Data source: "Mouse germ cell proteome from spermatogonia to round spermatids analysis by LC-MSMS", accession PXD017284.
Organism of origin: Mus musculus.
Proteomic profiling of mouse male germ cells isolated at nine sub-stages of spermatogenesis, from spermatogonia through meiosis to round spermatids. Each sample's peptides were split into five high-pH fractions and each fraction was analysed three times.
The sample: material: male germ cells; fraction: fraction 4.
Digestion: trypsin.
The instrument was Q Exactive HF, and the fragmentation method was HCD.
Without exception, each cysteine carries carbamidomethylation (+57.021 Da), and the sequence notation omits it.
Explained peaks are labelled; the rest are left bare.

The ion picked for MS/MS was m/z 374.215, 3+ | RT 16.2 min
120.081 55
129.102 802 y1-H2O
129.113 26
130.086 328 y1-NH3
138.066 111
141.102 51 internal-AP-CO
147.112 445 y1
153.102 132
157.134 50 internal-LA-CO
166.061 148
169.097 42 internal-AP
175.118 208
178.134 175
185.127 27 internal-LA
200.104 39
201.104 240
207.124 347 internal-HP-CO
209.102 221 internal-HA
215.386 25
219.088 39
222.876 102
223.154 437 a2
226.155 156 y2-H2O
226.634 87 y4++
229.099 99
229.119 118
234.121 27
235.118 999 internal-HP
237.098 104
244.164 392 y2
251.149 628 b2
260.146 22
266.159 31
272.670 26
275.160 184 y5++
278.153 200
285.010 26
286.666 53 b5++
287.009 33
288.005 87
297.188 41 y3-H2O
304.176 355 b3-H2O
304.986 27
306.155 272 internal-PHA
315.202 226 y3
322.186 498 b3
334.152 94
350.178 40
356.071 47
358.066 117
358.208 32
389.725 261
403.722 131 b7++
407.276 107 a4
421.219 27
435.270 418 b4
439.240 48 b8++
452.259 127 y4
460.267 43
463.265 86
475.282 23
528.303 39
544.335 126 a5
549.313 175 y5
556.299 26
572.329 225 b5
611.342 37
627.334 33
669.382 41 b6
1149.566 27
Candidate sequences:
#1 HLALHPHAPK (prob. 99%)
Calculated mass: 1119.6301 Da | Explained intensity: 73% | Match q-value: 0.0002 | Source protein: TELO2-interacting protein 1 homolog (Tti1, Q91V83) | Observed mass: 1119.623 Da | Order not fixed by the main ion series: H1-L2